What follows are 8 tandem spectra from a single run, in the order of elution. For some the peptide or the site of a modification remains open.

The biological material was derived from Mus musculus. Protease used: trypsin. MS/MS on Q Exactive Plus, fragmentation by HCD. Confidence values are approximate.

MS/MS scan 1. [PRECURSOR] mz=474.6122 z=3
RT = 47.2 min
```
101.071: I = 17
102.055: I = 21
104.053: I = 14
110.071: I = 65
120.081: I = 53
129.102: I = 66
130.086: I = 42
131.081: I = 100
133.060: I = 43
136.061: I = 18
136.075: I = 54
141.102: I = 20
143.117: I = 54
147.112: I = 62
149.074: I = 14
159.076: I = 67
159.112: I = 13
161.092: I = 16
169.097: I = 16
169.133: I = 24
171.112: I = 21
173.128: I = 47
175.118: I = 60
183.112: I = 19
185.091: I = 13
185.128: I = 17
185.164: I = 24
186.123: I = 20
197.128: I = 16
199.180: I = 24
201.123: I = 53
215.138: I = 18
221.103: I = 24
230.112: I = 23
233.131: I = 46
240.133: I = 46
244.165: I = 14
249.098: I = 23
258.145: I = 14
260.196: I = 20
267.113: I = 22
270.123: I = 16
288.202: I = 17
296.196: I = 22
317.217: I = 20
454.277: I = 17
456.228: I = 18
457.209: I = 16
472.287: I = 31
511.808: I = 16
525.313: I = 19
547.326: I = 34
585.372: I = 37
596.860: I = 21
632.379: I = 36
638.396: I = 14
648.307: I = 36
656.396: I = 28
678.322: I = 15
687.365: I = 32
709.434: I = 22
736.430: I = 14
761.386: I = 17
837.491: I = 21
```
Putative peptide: SAAVAK(+57.02)QALAHGLK (prob. 90%)
Elemental formula: C62H108N20O18
Fragment assignments: 101.071 imm(Q), 110.071 imm(H), 129.102 y1-H2O, 130.086 y1-NH3, 131.081 a2, 147.112 y1, 159.076 b2, 159.112 y3++, 230.112 b3, 260.196 y2, 317.217 y3, 454.277 y4, 511.808 y9++, 525.313 y5, 547.326 y10++, 596.860 y11++, 632.379 y12++, 638.396 y6, 709.434 y7, 837.491 y8

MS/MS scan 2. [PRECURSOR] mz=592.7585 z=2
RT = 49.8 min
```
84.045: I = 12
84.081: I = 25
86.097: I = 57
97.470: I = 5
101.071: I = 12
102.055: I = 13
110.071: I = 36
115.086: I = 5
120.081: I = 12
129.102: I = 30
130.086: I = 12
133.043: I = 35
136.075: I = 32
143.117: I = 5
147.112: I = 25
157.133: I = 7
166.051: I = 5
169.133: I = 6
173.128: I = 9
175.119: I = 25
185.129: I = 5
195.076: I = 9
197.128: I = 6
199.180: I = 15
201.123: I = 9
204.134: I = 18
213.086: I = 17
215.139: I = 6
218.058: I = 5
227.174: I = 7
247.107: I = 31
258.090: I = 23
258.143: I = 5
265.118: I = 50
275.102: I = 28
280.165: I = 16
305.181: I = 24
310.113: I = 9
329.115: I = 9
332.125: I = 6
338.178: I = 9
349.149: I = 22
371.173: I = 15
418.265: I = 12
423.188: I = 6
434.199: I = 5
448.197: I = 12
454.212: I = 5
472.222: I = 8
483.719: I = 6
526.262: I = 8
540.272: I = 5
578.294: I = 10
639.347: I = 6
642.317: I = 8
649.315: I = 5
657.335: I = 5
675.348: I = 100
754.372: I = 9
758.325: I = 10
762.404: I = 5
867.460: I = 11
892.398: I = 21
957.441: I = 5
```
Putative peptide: EYGC(+57.02)PC(+57.02)ITGK (prob. 99%)
Elemental formula: C49H77N13O17S2
Fragment assignments: 84.045 imm(E-H2O), 84.081 imm(K-NH3), 86.097 imm(L/I), 102.055 a1, 129.102 y1-H2O, 130.086 y1-NH3, 133.043 imm(C(cam)), 136.075 imm(Y), 147.112 y1, 197.128 internal IT-H2O, 204.134 y2, 215.139 internal IT, 218.058 internal GC(+57.02), 258.090 internal C(+57.02)P, 265.118 a2, 275.102 b2-H2O, 305.181 y3, 332.125 b3-H2O, 338.178 y6++, 371.173 internal PC(+57.02)I, 418.265 y4, 472.222 internal PC(+57.02)IT, 578.294 y5, 657.335 y6-H2O, 675.348 y6, 892.398 y8

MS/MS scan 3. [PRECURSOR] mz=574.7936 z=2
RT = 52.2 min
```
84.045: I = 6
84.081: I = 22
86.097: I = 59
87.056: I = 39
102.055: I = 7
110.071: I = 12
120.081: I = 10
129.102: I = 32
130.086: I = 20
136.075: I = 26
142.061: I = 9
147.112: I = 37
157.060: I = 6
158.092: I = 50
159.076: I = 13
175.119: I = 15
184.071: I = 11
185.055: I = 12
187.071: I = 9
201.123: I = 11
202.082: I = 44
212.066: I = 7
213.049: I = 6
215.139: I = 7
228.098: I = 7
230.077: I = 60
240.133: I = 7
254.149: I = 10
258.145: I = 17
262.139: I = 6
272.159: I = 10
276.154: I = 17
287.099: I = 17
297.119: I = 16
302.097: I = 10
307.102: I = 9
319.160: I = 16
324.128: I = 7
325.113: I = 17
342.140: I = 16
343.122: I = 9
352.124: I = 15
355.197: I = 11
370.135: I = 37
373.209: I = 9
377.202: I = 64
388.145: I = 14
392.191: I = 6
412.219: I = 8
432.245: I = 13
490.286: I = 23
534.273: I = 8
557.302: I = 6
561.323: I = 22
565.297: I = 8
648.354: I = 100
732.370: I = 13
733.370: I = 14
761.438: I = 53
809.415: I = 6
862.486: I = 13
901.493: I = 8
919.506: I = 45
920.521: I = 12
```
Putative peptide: (+57.02)-GDGTISAITEK (prob. 70%); or something else (prob. 30%)
Fragment assignments: 84.045 imm(E-H2O), 84.081 imm(K-NH3), 86.097 imm(L/I), 87.056 a1, 102.055 imm(E), 129.102 y1-H2O, 130.086 y1-NH3, 147.112 y1, 159.076 internal GT, 201.123 internal IS, 202.082 a2, 212.066 b2-H2O, 215.139 internal TI, 230.077 b2, 258.145 y2-H2O, 272.159 y5-H2O++, 276.154 y2, 287.099 b3, 370.135 b4-H2O, 373.209 internal TISA, 377.202 y3, 388.145 b4, 490.286 y4, 561.323 y5, 648.354 y6, 761.438 y7, 862.486 y8, 901.493 y9-H2O, 919.506 y9

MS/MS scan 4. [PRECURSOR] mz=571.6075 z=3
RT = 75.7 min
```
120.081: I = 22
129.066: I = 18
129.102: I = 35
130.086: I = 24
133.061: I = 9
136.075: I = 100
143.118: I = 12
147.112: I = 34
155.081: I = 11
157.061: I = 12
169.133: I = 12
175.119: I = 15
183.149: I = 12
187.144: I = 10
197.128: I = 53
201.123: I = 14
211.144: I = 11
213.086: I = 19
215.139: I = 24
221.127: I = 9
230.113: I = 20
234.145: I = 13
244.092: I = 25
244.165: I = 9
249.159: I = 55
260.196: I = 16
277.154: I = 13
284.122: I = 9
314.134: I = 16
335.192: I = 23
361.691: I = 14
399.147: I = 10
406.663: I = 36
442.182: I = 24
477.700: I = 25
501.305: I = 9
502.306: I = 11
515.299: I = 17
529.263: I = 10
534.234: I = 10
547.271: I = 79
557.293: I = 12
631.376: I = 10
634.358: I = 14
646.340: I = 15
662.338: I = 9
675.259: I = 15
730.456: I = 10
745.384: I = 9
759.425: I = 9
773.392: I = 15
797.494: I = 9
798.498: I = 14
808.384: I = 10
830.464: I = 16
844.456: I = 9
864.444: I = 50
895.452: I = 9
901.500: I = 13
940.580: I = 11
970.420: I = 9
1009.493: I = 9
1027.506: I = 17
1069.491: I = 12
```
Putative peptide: PGEDFEHAALVPDTSK (prob. 99%)
Elemental formula: C75H113N19O27
Fragment assignments: 120.081 imm(F), 129.102 y1-H2O, 130.086 y1-NH3, 147.112 y1, 155.081 b2, 234.145 y2, 284.122 b3, 314.134 internal PDT, 335.192 y3, 399.147 b4, 406.663 b7++, 442.182 b8++, 477.700 b9++, 529.263 y5-H2O, 547.271 y5, 646.340 y6, 675.259 b6, 759.425 y7, 808.384 y15++, 830.464 y8, 901.500 y9

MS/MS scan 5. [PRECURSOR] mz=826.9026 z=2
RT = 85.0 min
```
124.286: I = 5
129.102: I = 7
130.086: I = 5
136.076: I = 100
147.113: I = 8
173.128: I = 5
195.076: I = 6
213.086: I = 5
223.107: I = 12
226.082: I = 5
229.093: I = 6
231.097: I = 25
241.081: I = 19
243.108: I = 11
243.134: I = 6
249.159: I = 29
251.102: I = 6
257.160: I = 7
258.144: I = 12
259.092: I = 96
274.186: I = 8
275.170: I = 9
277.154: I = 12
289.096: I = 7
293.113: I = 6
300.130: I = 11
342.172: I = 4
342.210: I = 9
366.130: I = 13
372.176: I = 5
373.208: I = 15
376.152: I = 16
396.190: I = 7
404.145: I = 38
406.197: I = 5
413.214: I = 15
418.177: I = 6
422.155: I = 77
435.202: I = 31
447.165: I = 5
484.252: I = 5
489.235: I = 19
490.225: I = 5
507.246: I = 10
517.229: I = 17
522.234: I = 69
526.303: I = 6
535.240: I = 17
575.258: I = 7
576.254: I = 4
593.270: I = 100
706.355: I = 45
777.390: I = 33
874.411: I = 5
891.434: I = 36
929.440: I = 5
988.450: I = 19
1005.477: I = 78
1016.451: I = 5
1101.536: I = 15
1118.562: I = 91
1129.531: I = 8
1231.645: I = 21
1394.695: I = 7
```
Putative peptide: EEYILNNAIASC(+57.02)QK (prob. 99%)
Elemental formula: C70H113N19O25S
Fragment assignments: 129.102 y1-H2O, 130.086 y1-NH3, 136.076 imm(Y), 147.113 y1, 229.093 internal NN, 231.097 a2, 241.081 b2-H2O, 249.159 internal YI-CO, 257.160 y2-H2O, 258.144 y2-NH3, 259.092 b2, 275.170 y2, 277.154 internal YI, 289.096 internal C(+57.02)Q, 293.113 internal EY, 300.130 internal NNA, 404.145 b3-H2O, 406.197 internal EYI, 413.214 internal LNNA, 418.177 y3-NH3, 422.155 b3, 435.202 y3, 447.165 internal ASC(+57.02)Q, 507.246 a4, 517.229 b4-H2O, 522.234 y4, 535.240 b4, 575.258 y5-H2O, 593.270 y5, 706.355 y6, 777.390 y7, 874.411 y8-NH3, 891.434 y8, 929.440 b8-H2O, 988.450 y9-NH3, 1005.477 y9, 1101.536 y10-NH3, 1118.562 y10, 1231.645 y11

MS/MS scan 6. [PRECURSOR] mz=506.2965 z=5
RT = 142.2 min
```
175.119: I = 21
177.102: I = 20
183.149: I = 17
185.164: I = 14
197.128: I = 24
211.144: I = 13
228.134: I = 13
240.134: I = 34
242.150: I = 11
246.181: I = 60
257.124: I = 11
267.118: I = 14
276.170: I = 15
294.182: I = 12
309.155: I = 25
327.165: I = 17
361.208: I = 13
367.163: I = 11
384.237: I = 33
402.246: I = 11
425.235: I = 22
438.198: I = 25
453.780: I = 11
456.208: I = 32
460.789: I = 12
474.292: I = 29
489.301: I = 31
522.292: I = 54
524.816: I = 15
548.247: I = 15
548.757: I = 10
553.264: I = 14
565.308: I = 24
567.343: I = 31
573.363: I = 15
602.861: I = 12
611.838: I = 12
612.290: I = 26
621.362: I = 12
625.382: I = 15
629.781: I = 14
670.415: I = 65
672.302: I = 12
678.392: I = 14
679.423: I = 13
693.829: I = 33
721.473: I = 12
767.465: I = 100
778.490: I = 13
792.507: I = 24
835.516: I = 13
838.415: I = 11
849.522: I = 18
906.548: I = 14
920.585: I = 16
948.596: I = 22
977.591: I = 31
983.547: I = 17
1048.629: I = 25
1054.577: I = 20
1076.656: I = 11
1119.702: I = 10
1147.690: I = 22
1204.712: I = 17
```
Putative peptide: GVAGALRPLLQGAVPAASEPPVLDVK as its M+2 isotope (prob. 99%)
Elemental formula: C114H193N31O33
Fragment assignments: 228.134 b3, 240.134 internal PAA, 242.150 internal GAL, 246.181 y2, 257.124 internal QGA, 294.182 internal PPV, 327.165 internal PAAS, 361.208 y3, 384.237 y7++, 456.208 internal PAASE, 474.292 y4, 522.292 internal PPVLD, 553.264 internal PAASEP, 567.343 b12++, 573.363 y5, 602.861 b13++, 611.838 y12++, 621.362 internal PPVLDV, 625.382 b7, 670.415 y6, 767.465 y7, 835.516 b9, 948.596 b10, 983.547 y9, 1054.577 y10, 1076.656 b11, 1204.712 b13

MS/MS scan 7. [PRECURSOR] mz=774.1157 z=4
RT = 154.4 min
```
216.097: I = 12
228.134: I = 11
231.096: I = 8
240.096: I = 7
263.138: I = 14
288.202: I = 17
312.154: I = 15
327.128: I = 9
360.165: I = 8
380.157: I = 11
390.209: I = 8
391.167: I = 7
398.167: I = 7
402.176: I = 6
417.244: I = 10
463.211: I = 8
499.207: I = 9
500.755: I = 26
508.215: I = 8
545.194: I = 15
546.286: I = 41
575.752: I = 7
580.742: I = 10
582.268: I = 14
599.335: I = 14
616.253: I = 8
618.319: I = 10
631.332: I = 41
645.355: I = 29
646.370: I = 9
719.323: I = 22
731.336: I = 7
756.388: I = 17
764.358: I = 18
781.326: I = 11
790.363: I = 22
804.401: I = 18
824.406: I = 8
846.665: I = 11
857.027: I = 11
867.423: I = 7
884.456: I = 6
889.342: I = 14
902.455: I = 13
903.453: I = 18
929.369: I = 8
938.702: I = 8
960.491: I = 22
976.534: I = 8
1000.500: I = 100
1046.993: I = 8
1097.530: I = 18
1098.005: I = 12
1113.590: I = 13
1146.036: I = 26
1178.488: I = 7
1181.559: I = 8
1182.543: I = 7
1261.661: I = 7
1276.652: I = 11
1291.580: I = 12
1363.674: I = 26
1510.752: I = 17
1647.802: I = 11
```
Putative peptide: VTESQWAPTC(+57.02)ADVHFSYLPLAHMFER as its M+1 isotope (prob. 99%)
Elemental formula: C140H202N36O40S2
Fragment assignments: 216.097 internal SQ, 231.096 internal TE, 312.154 b3-H2O, 360.165 y5++, 380.157 internal FSY-H2O, 398.167 internal FSY, 402.176 internal SQW, 500.755 y8++, 582.268 y4, 719.323 y5, 731.336 b6, 764.358 y19+++, 790.363 y6, 824.406 y13++, 903.453 y7, 1000.500 y8, 1046.993 b18++, 1097.530 y18++, 1113.590 y9, 1146.036 y19++, 1181.559 y20++, 1276.652 y10, 1363.674 y11, 1510.752 y12, 1647.802 y13

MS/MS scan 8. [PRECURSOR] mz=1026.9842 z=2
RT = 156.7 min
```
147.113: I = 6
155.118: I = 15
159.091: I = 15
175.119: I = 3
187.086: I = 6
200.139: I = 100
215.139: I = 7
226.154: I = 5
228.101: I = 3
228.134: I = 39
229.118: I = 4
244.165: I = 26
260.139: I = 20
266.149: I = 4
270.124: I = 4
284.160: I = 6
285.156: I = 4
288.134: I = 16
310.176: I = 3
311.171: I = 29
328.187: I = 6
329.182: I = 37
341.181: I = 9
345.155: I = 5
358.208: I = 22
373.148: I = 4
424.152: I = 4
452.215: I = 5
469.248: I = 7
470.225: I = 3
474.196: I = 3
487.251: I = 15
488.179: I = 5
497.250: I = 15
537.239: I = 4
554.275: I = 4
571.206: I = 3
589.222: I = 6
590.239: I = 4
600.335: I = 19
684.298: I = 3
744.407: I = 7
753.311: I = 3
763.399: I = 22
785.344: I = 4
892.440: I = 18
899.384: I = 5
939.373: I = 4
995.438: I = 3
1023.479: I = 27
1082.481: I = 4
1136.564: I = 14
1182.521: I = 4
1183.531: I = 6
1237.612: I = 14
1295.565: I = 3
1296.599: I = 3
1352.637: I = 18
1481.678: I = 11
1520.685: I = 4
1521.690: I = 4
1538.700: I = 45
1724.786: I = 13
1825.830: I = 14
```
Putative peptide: (+57.02)-GITWGEDTLMEYLENPK (prob. 65%); or something else (prob. 35%)
Fragment assignments: 147.113 y1, 159.091 imm(W), 200.139 a2, 215.139 internal IT, 226.154 y2-H2O, 228.134 b2, 244.165 y2, 260.139 internal TW-CO, 270.124 internal TW-H2O, 288.134 internal TW, 311.171 b3-H2O, 329.182 b3, 341.181 y3-NH3, 345.155 internal TWG, 358.208 y3, 373.148 internal WGE, 424.152 internal MEY, 470.225 y4-NH3, 474.196 internal TWGE, 487.251 y4, 488.179 internal WGED, 497.250 b4-H2O, 537.239 internal LMEY, 554.275 b5-H2O, 600.335 y5, 763.399 y6, 892.440 y7, 899.384 b8-H2O, 1023.479 y8, 1136.564 y9, 1237.612 y10, 1352.637 y11, 1481.678 y12, 1520.685 y13-H2O, 1521.690 y13-H2O M+1, 1538.700 y13, 1724.786 y14, 1825.830 y15